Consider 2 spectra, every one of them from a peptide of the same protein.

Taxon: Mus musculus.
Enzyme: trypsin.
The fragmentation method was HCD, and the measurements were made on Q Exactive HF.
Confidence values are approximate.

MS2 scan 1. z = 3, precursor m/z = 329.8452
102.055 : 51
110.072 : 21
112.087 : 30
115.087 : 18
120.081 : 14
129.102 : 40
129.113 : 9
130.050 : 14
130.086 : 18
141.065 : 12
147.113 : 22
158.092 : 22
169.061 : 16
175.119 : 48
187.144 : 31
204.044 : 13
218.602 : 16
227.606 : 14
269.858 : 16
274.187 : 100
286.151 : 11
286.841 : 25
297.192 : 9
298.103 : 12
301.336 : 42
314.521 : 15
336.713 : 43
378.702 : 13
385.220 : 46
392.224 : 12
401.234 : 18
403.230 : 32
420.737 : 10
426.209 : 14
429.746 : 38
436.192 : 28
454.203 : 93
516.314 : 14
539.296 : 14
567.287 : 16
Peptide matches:
* EGERLEVR (confidence 99%)
Interpreted peaks: a1+ (102.055) | Imm-R-NH3 (112.087) | Imm-R (129.113) | y1-NH3+ (158.092) | b2-H2O+ (169.061) | y1+ (175.119) | b4-H2O++ (227.606) | y2+ (274.187) | int ER (286.151) | b3-H2O+ (298.103) | y5++ (336.713) | y3-H2O+ (385.220) | y6-H2O++ (392.224) | y6++ (401.234) | y3+ (403.230) | y7-H2O++ (420.737) | y7++ (429.746) | b4-H2O+ (454.203) | y4+ (516.314) | b5-H2O+ (567.287)

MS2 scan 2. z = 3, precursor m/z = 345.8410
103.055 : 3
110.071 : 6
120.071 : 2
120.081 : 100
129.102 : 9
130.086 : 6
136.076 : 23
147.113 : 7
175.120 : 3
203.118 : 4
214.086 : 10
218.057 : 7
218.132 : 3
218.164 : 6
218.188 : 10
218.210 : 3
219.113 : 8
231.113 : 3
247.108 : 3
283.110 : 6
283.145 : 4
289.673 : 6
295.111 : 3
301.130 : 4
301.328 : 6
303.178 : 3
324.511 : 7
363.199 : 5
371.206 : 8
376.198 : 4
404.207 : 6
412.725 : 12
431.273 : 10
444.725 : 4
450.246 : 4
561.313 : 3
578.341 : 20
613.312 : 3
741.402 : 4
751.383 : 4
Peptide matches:
* FM[Oxidation]YFQRK (confidence 99%)
Interpreted peaks: Imm-F (120.081) | y1-H2O+ (129.102) | y1-NH3+ (130.086) | Imm-Y (136.076) | y1+ (147.113) | b2-CH4SO+ (231.113) | y4++ (289.673) | b2+ (295.111) | prec-CH4SO+++ (324.511) | y5++ (371.206) | y6-CH4SO++ (412.725) | y3+ (431.273) | y6++ (444.725) | y4-NH3+ (561.313) | y4+ (578.341) | y5+ (741.402)

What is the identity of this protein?
Cytoplasmic FMR1-interacting protein 2 (Cyfip2, Q5SQX6).

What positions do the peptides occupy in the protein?
FMYFQRK (125-131), EGERLEVR (1038-1045).

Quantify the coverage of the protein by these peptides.
Residue count: 15 covered of 1253 total (1%).